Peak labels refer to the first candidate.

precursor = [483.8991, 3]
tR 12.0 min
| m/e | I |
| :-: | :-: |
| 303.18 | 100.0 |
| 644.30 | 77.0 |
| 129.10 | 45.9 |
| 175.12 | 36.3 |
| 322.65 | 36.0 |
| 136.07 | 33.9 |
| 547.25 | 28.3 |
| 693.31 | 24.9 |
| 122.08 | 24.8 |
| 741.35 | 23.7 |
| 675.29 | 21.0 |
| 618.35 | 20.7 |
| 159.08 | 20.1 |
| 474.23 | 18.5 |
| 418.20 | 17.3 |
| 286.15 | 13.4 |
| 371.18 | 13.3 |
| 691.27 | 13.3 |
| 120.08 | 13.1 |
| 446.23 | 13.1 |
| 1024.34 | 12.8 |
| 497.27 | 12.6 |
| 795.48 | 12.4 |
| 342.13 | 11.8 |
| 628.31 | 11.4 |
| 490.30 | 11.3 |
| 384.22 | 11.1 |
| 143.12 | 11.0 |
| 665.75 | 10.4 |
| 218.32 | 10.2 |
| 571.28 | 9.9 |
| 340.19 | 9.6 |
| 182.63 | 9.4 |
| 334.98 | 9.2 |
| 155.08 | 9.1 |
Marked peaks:
175.12  y1 +R
303.18  y2 +Q
418.20  y3 +D
547.25  y4 +E
644.30  y5 +P
322.65  y5++
693.31  b7
286.15  y2-NH3
675.29  b7-H2O
129.10  a2
159.08  internal GT
342.13  internal PED
Top hit: VGTKCCTLPEDQR (0.99)
PTMs: none; Theoretical neutral mass: 1448.6752 Da; Matched intensity: 57%; Backbone bonds with an ion: 6 of 12; Organism: Mus musculus; Residues the ladder does not order: V1-T7

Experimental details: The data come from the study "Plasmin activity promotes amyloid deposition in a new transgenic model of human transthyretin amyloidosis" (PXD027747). Sample source (organism): Mus musculus. Proteolysis was carried out with trypsin. Acquisition details: instrument Q Exactive, fragmentation HCD.